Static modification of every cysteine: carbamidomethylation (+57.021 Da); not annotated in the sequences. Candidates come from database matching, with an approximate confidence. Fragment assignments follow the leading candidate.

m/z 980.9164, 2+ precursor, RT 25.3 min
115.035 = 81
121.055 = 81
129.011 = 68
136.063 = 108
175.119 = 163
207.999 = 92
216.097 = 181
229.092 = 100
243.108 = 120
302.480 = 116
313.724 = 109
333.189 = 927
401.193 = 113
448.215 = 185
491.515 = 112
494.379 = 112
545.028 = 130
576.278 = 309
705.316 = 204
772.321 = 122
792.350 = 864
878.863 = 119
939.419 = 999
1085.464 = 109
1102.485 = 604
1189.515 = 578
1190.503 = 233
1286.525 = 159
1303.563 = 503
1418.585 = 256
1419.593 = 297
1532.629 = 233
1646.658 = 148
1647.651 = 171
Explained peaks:
m/z 175.119: y1+
m/z 216.097: SQ internal
m/z 229.092: NN internal
m/z 243.108: QN internal
m/z 333.189: y3+
m/z 448.215: y4+
m/z 576.278: y5+
m/z 705.316: y6+
m/z 772.321: b7+
m/z 792.350: y7+
m/z 878.863: y15-H2O++
m/z 939.419: y8+
m/z 1085.464: y9-NH3+
m/z 1102.485: y9+
m/z 1189.515: y10+
m/z 1286.525: y11-NH3+
m/z 1303.563: y11+
m/z 1418.585: y12+
m/z 1419.593: y12+ iso1
m/z 1532.629: y13+
m/z 1646.658: y14+
m/z 1647.651: y14+ iso1
Putative peptide: VSQNNDNSYFSEQDGTR (99%)
PTMs: none; Elemental formula: C79H117N25O34; Calculated mass: 1959.8195 Da; Error: -0.6 ppm; Cleavages seen: 13 of 16; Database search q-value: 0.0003; Order taken from the database: V1-Q3, G15-T16

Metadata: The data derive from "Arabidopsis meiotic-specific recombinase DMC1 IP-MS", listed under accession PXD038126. Sample source (organism): Arabidopsis thaliana. The sample: treatment: anti-FLAG immunoprecipitation. Digestion of the proteins employed trypsin. Recorded with HCD fragmentation (instrument: Orbitrap Fusion Lumos).